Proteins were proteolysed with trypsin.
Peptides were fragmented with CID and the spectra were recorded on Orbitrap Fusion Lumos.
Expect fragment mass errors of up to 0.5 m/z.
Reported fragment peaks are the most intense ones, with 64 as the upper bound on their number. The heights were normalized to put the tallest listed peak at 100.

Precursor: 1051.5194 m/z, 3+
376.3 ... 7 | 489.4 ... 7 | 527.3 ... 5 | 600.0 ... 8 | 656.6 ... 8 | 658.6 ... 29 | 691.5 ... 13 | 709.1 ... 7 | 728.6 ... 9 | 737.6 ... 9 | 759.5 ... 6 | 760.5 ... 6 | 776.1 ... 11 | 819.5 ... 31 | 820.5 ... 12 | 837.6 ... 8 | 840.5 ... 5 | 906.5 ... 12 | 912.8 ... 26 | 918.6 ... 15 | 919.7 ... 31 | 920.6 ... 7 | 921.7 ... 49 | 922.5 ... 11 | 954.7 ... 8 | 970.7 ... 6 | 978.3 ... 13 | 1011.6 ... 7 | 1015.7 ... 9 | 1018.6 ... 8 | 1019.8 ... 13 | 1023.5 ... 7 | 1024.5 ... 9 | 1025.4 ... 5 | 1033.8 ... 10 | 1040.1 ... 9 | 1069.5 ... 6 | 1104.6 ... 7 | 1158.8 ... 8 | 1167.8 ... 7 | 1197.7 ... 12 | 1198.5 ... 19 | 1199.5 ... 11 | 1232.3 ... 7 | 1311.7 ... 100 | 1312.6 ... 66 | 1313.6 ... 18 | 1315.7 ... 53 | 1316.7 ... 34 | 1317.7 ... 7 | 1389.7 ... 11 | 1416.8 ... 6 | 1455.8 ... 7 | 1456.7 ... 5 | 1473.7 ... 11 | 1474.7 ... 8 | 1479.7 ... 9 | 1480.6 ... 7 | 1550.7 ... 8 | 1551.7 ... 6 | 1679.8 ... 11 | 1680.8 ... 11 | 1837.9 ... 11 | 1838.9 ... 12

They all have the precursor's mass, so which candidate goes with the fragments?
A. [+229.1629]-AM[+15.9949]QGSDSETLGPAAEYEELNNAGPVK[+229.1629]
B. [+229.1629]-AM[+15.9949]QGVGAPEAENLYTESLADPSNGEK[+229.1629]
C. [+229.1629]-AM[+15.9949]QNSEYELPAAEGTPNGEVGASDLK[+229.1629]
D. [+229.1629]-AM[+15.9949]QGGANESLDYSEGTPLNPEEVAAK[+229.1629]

Answer: C
A count of matched b and y ions gives 2 for A, 3 for B, 24 for C and 4 for D.

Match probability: 99%
Fragment assignments: 376.3 is y1; 489.4 is y2; 691.5 is y4; 819.5 is y6; 918.6 is y7; 1104.6 is y9; 1315.7 is y11; 658.6 is y11++; 1416.8 is y12; 709.1 is y12++; 1473.7 is y13; 737.6 is y13++; 837.6 is y15++; 921.7 is y17++; 978.3 is y18++; 1232.3 is y22++; 906.5 is b6; 1069.5 is b7; 1198.5 is b8; 600.0 is b8++; 1311.7 is b9; 656.6 is b9++; 1479.7 is b11; 1550.7 is b12; 776.1 is b12++; 1679.8 is b13; 840.5 is b13++; 1837.9 is b15; 919.7 is b15++; 1167.8 is b20++; 1455.8 is y13-H2O; 728.6 is y13-H2O++; 1033.8 is y19-H2O++; 759.5 is b5-H2O; 1158.8 is b20-H2O++; 820.5 is y6 13C; 1199.5 is b8 13C; 1312.6 is b9 13C; 1316.7 is y11 13C; 1474.7 is y13 13C; 1480.6 is b11 13C; 1551.7 is b12 13C; 1680.8 is b13 13C; 1838.9 is b15 13C